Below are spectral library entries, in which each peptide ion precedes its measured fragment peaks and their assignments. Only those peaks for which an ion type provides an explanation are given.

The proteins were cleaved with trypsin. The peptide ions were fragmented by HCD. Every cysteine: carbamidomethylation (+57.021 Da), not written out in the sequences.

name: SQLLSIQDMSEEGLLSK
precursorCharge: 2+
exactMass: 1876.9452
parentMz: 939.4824
Mz: [173.129,199.071,199.181,201.124,216.098,227.175,234.145,242.150,296.197,312.156,314.205,329.183,347.229,442.268,511.290,517.336,529.302,646.377,775.423,862.450,993.492,1108.518,1219.556,1236.581,1349.663,1418.685,1436.701,1549.784]
i: [5,6,6,5,100,5,12,6,6,6,6,72,13,8,13,12,5,10,5,13,10,23,13,24,14,6,43,14]
assignment: ["int. LS-28","b2-17","int. LL-28","int. LS","b2","int. LL","y2","int. QL","int. LLS-18","b3-17","int. LLS","b3","y3","b4","b5-18","y5","b5","y6","y7","y8","y9","y10","y11-17","y11","y12","y13-18","y13","y14"]
Estimated probability: 99%

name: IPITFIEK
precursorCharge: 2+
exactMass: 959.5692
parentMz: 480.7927
Mz: [102.055,120.081,129.102,130.086,147.113,183.150,211.147,258.146,276.156,362.210,389.246,424.250,459.263,536.313,637.357,750.446,847.496]
i: [6,100,22,11,25,29,11,5,9,5,4,35,6,5,30,18,17]
assignment: ["immonium E","immonium F","y1-18","y1-17","y1","a2","b2","y2-18","y2","int. ITF","y3","y7^2","int. PITF","y4","y5","y6","y7"]
Estimated probability: 99%

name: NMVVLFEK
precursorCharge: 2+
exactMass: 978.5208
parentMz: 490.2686
Mz: [104.053,120.081,129.103,130.087,147.113,218.096,229.065,246.092,258.147,276.155,345.159,423.223,536.309,635.376,734.443,848.450]
i: [30,100,62,33,58,43,14,24,19,22,21,36,34,47,49,16]
assignment: ["immonium M","immonium F","y1-18","y1-17","y1","a2","b2-17","b2","y2-18","y2","b3","y3","y4","y5","y6","y7-17"]
Estimated probability: 99%

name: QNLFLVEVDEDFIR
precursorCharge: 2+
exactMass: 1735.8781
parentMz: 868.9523
Mz: [225.099,226.083,243.109,339.169,356.195,486.240,599.325,679.341,794.365,859.939,893.442,1022.480,1121.548,1234.627,1381.704]
i: [47,21,58,41,47,46,21,47,29,26,31,100,86,86,77]
assignment: ["b2-18","b2-17","b2","b3-17","b3","b4-17","b5-17","y5","y6","prec-18^2","y7","y8","y9","y10","y11"]
Estimated probability: 99%

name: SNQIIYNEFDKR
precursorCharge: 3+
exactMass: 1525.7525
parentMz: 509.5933
Mz: [175.120,185.056,202.083,303.216,313.115,330.142,404.705,486.237,542.774,565.311,599.316,654.838,694.352,791.378,808.400,971.459,1084.542]
i: [42,43,51,100,17,20,20,59,40,25,15,17,25,22,80,94,30]
assignment: ["y1","b2-17","b2","y2","b3-17","b3","y6^2","y7^2","y8^2","y4","y9^2","y10-17^2","y5","y6-17","y6","y7","y8"]
Estimated probability: 99%